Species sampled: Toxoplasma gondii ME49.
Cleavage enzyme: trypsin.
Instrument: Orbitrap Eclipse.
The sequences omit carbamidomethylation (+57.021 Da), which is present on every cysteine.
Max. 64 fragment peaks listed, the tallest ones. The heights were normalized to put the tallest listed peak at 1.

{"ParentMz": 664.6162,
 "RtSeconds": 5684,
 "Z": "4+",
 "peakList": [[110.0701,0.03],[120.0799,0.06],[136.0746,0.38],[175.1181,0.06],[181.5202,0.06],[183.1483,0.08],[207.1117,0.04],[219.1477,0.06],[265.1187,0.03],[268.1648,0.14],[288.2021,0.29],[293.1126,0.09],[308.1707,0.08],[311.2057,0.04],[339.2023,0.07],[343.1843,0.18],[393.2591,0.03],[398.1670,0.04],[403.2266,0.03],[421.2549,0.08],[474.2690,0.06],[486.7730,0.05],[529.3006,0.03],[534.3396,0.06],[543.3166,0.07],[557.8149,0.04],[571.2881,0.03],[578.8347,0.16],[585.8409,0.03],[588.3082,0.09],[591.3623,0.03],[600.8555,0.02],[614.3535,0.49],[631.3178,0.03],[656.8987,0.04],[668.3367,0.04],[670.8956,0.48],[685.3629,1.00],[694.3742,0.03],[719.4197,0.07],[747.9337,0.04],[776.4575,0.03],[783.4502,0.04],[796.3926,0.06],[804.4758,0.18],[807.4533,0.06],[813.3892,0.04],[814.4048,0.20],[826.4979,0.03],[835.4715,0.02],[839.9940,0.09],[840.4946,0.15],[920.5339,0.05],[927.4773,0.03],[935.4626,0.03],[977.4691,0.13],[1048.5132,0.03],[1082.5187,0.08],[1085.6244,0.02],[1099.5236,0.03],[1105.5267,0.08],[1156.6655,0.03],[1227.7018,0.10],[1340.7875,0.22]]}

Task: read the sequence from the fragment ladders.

A precursor at m/z 664.6162 with charge 4+ means a neutral mass of 2654.436 Da.

We read the y series from the C-terminus, starting from water plus a proton (19.018):
y1 175.1181: +156.1003 = R
y2 288.2021: +113.0840 = L/I
y3 403.2266: +115.0245 = D
y4 474.2690: +71.0424 = A
y5 588.3082: +114.0392 = N
y6 685.3629: +97.0547 = P
y7 814.4048: +129.0419 = E
y8 977.4691: +163.0643 = Y
y9 1048.5132: +71.0441 = A
y10 1105.5267: +57.0135 = G
Interval from the last y ion to the full peptide (MH+): 1549.92 = a stretch that the mass alone does not identify

b ions, from the N-terminus, starting at a proton (1.007):
b ion 308.1707: +307.1634 = a stretch that the mass alone does not identify
b ion 421.2549: +113.0842 = L/I
b ion 534.3396: +113.0847 = L/I
b ion 591.3623: +57.0227 = G
b ion 835.4715: +244.1092 = a gap, perhaps F + P, or L/I + M
b ion 1085.6244: +250.1529 = a gap, perhaps H + L/I
b ion 1156.6655: +71.0411 = A
b ion 1227.7018: +71.0363 = A
b ion 1340.7875: +113.0857 = L/I

Joining the ladders at b 1340.7875 and y 1105.5267: 210.14 = a gap, perhaps L/I + P

Combined: (307.1634 Da)LLG(244.1092 Da)(250.1529 Da)AAL(210.14 Da)GAYEPNADLR. These steps give only the mass of each gap. I and L are not distinguished.

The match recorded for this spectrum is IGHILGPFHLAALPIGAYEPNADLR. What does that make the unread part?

307.1634: IGH, 307.164 by calculation
244.1092: PF, 244.121 by calculation
250.1529: HL, 250.143 by calculation
210.14: PI, 210.137 by calculation
Total: 2654.433 Da calculated, 2654.436 Da from the precursor.

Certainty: very strong, 99%
Explained peaks: 110.0701 [H immonium] | 120.0799 [F immonium] | 136.0746 [Y immonium] | 175.1181 [y1] | 265.1187 [internal YE-CO] | 268.1648 [internal LGP] | 288.2021 [y2] | 293.1126 [internal YE] | 308.1707 [b3] | 339.2023 [internal PIGA] | 343.1843 [y6^2+] | 393.2591 [a4] | 398.1670 [internal PNAD] | 403.2266 [y3] | 421.2549 [b4] | 474.2690 [y4] | 486.7730 [b9^2+] | 534.3396 [b5] | 543.3166 [b10^2+] | 571.2881 [y5-NH3] | 578.8347 [b11^2+] | 588.3082 [y5] | 591.3623 [b6] | 614.3535 [b12^2+] | 668.3367 [y6-NH3] | 670.8956 [b13^2+] | 685.3629 [y6] | 719.4197 [b14^2+] | 796.3926 [y7-H2O] | 804.4758 [b16^2+] | 814.4048 [y7] | 835.4715 [b8] | 839.9940 [b17^2+] | 840.4946 [b17^2+ iso1] | 977.4691 [y8] | 1048.5132 [y9] | 1085.6244 [b10] | 1105.5267 [y10] | 1156.6655 [b11] | 1227.7018 [b12] | 1340.7875 [b13]